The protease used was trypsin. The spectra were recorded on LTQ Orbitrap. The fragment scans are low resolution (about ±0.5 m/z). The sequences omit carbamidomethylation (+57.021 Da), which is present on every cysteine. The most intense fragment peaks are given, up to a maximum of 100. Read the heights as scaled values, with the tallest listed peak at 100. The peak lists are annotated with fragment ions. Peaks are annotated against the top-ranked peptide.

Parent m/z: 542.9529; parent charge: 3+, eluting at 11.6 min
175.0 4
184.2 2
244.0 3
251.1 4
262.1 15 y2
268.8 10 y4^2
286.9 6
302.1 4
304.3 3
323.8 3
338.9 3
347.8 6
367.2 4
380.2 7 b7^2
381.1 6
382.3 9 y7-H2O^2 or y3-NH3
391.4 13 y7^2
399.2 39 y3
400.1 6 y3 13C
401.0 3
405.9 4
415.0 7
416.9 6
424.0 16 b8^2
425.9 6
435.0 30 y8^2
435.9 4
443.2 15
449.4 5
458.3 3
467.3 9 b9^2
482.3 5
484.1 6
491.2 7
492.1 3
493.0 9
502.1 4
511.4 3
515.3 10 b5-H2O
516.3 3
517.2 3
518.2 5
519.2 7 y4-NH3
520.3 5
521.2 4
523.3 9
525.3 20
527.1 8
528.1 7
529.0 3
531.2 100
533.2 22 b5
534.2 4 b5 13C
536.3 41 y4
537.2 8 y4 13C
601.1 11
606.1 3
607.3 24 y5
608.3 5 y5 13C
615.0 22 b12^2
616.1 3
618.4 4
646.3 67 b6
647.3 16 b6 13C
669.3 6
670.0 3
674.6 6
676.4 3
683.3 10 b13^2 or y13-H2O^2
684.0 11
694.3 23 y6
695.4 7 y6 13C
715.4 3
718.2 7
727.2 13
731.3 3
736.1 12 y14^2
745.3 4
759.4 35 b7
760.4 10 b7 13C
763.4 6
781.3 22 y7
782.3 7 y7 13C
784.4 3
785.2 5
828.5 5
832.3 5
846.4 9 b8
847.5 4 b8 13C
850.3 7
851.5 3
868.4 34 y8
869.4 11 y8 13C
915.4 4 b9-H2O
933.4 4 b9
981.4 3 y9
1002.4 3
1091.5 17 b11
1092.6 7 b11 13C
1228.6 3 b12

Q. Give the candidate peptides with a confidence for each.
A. RSTTSLLSSSAHHSR
Assignment confidence: near certain, 99%

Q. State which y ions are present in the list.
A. y2, y3, y4, y5, y6, y7, y8, y9 and y14.